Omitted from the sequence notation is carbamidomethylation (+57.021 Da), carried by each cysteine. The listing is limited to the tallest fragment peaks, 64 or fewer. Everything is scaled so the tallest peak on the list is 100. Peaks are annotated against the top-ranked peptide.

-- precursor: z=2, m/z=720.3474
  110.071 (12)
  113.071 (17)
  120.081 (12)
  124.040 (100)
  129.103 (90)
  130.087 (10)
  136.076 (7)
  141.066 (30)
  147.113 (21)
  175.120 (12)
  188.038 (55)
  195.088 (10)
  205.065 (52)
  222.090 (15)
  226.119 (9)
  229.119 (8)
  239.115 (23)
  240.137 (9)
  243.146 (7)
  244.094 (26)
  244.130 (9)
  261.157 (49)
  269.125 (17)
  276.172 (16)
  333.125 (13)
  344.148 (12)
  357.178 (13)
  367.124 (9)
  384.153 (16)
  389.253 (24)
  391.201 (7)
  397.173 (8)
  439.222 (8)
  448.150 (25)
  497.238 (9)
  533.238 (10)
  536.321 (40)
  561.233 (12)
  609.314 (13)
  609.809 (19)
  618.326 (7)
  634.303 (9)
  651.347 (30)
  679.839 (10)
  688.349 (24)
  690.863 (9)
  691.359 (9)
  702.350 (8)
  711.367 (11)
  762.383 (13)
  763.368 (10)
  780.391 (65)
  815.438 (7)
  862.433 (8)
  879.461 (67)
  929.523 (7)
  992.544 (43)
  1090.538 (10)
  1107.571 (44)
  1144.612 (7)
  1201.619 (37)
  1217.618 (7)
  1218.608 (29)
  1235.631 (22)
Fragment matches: y1 +K (147.113), y2 +N (261.157), y3 +K (389.253), y4 +F (536.321), y5 +D (651.347), y6 +E (780.391), y7 +V (879.461), y8 +L (992.544), y9 +D (1107.571), y10 +Q (1235.631), b2 +GM[Oxidation] (205.065), b3 +Q (333.125), b4 +D (448.150), b5 +L (561.233), y1-H2O (129.103), y1-NH3 (130.087), y2-H2O (243.146), y2-NH3 (244.130), y6-H2O (762.383), y6-NH3 (763.368), y7-NH3 (862.433), y9-NH3 (1090.538), y10-H2O (1217.618), y10-NH3 (1218.608), y10-H2O++ (609.314), y10-NH3++ (609.809), b2-CH4SO (141.066), b3-CH4SO (269.125), b4-CH4SO (384.153), b5-CH4SO (497.238), a5 (533.238), parent-CH4SO++ (688.349), internal DL (229.119), internal QD (244.094), internal FK (276.172), internal VED (344.148), internal QDL (357.178), internal DFK (391.201), F immonium (120.081)
Plausible peptides: {"GM[Oxidation]QDLVEDFKNK": "99%"}
Theoretical neutral mass: 1438.6762 Da | Precursor mass error: +2.8 ppm | Intensity explained: 69% | Bond coverage: 10 of 11 | Protein match: Keratin, type II cytoskeletal 6A (KRT6A, P02538) | Residues: 241-252 | Taxon: Homo sapiens | Observed mass: 1438.680 Da | Order not fixed by the main ion series: G1-M2

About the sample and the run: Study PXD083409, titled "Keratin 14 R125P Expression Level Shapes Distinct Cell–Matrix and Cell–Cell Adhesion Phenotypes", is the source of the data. The biological material was derived from Homo sapiens. Sample details: material: integrin adhesion complexes from keratinocytes; time: 72 h culture; extract: DTBP-crosslinked integrin adhesion complex isolation, in-gel trypsin digestion. Cleavage enzyme: trypsin. Mass spectrometer used: Q Exactive HF.